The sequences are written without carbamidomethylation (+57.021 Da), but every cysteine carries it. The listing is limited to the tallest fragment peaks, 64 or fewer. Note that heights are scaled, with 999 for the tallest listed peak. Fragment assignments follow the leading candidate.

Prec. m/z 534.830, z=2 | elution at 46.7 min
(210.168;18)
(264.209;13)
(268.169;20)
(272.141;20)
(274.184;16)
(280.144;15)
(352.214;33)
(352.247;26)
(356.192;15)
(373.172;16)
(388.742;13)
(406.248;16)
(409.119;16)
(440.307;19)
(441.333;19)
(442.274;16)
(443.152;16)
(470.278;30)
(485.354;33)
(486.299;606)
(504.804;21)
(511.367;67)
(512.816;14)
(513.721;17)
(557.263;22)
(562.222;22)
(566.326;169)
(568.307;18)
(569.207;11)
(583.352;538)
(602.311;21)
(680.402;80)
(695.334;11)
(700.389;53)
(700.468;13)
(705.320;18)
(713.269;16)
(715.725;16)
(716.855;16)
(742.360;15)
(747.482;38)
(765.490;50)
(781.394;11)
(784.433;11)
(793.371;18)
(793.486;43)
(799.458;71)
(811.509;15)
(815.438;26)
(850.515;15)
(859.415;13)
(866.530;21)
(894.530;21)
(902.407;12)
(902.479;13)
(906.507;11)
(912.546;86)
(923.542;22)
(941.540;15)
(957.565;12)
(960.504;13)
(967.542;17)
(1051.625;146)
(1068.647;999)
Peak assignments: 486.299 [y4]; 700.389 [y6]; 799.458 [y7]; 912.546 [y8]; 583.352 [b5]; 680.402 [b6]; 793.486 [b7]; 894.530 [b8]; 566.326 [b5-NH3]; 765.490 [a7]; 1068.647 [p]
Suggested sequence: RLVVDPITR
Confidence: 99%
PTMs: none | Molecular formula: C47H85N15O13 | Share of listed intensity explained: 71% | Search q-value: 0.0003 | Species: Escherichia coli | Measured neutral mass: 1067.645 Da | Residues whose order the peaks leave open: V4-D5

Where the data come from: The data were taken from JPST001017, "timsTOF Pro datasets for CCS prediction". Species of origin: Escherichia coli. Protease used: trypsin. The instrument used was timsTOF Pro.